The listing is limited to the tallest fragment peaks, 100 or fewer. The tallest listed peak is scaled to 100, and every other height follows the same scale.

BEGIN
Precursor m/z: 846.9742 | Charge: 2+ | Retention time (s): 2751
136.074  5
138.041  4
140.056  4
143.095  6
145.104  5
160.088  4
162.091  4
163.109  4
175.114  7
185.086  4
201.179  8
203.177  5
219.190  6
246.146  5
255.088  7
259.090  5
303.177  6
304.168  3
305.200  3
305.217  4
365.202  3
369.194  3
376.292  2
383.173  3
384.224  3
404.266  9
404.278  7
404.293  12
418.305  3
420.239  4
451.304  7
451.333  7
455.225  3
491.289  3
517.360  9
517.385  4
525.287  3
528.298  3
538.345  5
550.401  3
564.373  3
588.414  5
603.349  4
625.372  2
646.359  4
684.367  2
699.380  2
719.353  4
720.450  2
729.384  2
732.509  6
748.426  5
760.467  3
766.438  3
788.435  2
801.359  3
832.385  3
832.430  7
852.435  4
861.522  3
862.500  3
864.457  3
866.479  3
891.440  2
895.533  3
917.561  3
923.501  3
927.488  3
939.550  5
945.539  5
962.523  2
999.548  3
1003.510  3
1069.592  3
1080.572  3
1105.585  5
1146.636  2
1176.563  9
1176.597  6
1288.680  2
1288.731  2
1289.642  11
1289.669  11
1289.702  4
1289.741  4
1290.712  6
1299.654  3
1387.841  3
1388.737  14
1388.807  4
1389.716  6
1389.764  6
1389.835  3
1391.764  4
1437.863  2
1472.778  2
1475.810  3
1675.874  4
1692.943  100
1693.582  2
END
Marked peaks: y2 303.18, y5 646.36, y7 832.43, y10 1176.56, y11 1289.64, b1 404.28, b2 517.36, b3 588.41, b4 748.43, b5 861.52, y8-H2O 927.49, a1 376.29
Peptide: (+304.21)-VIAC(+57.02)IGETLEQR
Conf.: 0.90
Molecular formula: C65[13C]7H125N20[15N]O23S; Monoisotopic mass: 1691.9183 Da; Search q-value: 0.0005; Neutral mass: 1691.934 Da

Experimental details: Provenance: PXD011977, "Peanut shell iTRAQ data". Species: Arachis hypogaea. Recorded for this sample: run type: fraction series; material: shell; extract: high-pH reversed-phase peptide fraction; itraq channels: mixed treatment conditions. Digestion protease: trypsin. Mass spectrometer: TripleTOF 5600.